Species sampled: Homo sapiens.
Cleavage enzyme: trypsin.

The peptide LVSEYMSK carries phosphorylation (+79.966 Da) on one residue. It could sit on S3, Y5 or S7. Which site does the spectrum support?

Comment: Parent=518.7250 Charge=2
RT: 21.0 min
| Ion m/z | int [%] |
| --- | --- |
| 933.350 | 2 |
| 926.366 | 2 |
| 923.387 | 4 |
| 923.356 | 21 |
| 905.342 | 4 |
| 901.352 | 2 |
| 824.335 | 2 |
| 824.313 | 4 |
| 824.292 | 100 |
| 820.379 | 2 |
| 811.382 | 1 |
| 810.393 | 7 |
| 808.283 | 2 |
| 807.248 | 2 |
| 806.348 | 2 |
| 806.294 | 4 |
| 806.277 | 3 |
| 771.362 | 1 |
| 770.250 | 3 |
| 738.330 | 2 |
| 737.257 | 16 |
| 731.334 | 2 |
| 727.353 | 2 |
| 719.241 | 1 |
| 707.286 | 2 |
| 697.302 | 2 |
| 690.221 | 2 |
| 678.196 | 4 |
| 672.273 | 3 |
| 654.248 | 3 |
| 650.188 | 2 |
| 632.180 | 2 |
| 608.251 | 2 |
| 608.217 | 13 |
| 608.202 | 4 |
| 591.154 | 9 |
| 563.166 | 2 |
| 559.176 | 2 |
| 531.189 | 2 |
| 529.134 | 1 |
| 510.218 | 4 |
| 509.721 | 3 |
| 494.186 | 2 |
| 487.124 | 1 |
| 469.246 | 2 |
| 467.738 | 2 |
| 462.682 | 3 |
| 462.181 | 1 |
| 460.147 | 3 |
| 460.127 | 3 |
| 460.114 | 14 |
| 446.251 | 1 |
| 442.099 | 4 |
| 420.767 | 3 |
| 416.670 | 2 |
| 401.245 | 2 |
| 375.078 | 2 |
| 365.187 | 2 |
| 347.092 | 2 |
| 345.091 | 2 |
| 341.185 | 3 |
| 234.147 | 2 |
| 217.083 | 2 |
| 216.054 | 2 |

Y5, not S3, is consistent with y(4) at 608.217 and y(5) at 737.257. y(2) at 234.147, y(3) at 365.187 and b(5) at 672.273 will fit Y5 but will not fit S7. The answer is Y5, corresponding to LVSEY[Phospho]MSK.

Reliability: 99%
What each peak is: 234.147 (y(2)), 365.187 (y(3)), 608.217 (y(4)), 737.257 (y(5)), 824.292 (y(6)), 923.356 (y(7)), 462.181 (y(7)^2), 672.273 (b(5)), 719.241 (y(5)-H2O), 806.277 (y(6)-H2O), 807.248 (y(6)-NH3), 905.342 (y(7)-H2O), 654.248 (b(5)-H2O), 509.721 (precursor-H2O^2), 510.218 (precursor-NH3^2), 217.083 (SE internal), 375.078 (Y[Phospho]M internal), 460.114 (SEY[Phospho] internal), 591.154 (SEY[Phospho]M internal)